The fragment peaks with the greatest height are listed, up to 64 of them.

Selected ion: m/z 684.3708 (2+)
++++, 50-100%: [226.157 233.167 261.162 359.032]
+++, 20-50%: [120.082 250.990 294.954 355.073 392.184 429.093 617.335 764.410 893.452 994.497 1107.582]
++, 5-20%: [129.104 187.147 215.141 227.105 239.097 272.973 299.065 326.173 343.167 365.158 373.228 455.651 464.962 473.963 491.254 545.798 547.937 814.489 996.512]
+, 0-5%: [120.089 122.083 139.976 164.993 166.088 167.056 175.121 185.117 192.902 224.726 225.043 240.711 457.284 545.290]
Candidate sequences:
  LFITEFPKPEF, probability 99%
Error: +7.1 ppm | Share of listed intensity explained: 65% | Bond coverage: 7 of 10 | Source protein: 5'-AMP-activated protein kinase subunit gamma-1 (PRKAG1, P54619) | Position in protein: 178-188 | Taxon: Homo sapiens | Measured neutral mass: 1366.727 Da
Peaks accounted for: 233.167 a2, 261.162 b2, 226.157 int(PK), 617.335 y5, 994.497 y8, 1107.582 y9, 392.184 y3, 120.082 F immonium, 764.410 y6, 893.452 y7, 373.228 int(FPK), 227.105 int(PE), 215.141 int(IT), 491.254 int(FITE), 187.147 int(IT-CO), 457.284 b4-H2O, 545.290 y9-H2O(2+), 166.088 y1

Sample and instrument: Taxonomy: Homo sapiens. Tandem mass spectra were obtained by HCD.